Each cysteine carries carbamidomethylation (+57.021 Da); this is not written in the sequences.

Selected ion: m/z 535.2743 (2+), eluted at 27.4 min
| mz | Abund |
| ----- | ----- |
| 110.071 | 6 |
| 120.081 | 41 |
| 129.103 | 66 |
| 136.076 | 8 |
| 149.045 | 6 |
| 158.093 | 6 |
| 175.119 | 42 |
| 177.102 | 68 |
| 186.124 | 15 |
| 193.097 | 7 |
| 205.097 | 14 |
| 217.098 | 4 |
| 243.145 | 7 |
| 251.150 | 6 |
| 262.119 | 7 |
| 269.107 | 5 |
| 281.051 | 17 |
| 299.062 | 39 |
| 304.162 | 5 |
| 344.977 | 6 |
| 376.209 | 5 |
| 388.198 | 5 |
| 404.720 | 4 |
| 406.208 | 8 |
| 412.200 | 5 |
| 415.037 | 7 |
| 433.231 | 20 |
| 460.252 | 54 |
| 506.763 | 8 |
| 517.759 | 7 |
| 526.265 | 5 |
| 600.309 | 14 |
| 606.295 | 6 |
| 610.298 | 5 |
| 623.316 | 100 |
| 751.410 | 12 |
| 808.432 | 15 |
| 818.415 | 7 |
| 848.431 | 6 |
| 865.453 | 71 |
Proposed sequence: GFGGKYGVER
ID confidence: 99%
Could also be: n/a
Mods: none
Elemental formula: C48H72N14O14
Mass error: -1.1 ppm
Matched intensity: 71%
Cleavages seen: 8 of 9
Protein's organism: Homo sapiens
Ions assigned: {"y(1) +R": 175.12, "y(2) +E": 304.16, "y(4) +GV": 460.25, "y(5) +Y": 623.32, "y(6) +K": 751.41, "y(6)^2+": 376.21, "y(7) +G": 808.43, "y(7)^2+": 404.72, "y(8) +G": 865.45, "y(8)^2+": 433.23, "y(9)^2+ +F": 506.76, "b(2) +GF": 205.10, "b(3) +G": 262.12, "b(6) +GKY": 610.30, "y(1)-NH3": 158.09, "y(8)-NH3": 848.43, "a(2)": 177.10, "prec-H2O^2+": 526.27, "internal GK": 186.12, "internal GGK": 243.15, "internal GGKY": 406.21, "imm(F)": 120.08, "imm(Y)": 136.08}

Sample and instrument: Sample species: Homo sapiens. The digestion used trypsin. Fragmentation type: HCD.